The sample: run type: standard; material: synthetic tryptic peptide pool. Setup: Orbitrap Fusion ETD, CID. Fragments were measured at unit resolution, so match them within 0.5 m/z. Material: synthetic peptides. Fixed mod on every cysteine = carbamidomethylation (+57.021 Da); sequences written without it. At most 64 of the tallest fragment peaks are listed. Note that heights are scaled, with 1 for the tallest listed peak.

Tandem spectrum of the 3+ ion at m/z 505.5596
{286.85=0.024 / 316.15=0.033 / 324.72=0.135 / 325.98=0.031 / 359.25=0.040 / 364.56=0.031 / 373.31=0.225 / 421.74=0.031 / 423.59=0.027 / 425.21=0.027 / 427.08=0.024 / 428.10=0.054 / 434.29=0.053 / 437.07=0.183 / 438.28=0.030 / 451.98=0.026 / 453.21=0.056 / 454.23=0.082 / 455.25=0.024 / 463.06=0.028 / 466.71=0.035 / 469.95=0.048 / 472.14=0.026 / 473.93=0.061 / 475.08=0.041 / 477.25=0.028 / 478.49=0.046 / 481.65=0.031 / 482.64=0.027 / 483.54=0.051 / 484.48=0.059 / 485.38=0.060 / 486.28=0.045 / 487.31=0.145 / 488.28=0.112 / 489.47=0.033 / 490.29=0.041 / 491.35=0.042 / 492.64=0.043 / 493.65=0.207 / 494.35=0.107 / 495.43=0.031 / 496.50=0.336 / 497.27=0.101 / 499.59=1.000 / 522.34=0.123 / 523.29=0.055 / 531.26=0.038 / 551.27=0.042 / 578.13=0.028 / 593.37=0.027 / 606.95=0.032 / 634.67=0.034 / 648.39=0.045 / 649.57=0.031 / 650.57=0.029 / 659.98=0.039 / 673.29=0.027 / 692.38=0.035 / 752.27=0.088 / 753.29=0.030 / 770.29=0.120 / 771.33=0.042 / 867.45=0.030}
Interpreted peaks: y2 316.15, b6 2+ 324.72, b7 2+ 373.31, b4-NH3 or y11-H2O 3+ 437.07, b4 454.23, b4 isotope 455.25, precursor-H2O 3+ 499.59, y9-H2O 2+ 522.34, b5 551.27, b6 648.39, y5 673.29, y6-H2O 752.27, y6-H2O isotope 753.29, y6 770.29, y6 isotope 771.33, y7 867.45
Likeliest peptide: MGHQPPPPTQQHC
Conf.: firm
Elemental formula: C63H95N21O19S2; Error: +1.0 ppm; Matched intensity: 46%; Backbone bonds with an ion: 6 of 12; Measured neutral mass: 1513.657 Da; Order taken from the database: M1-Q4, T9-Q11, H12-C13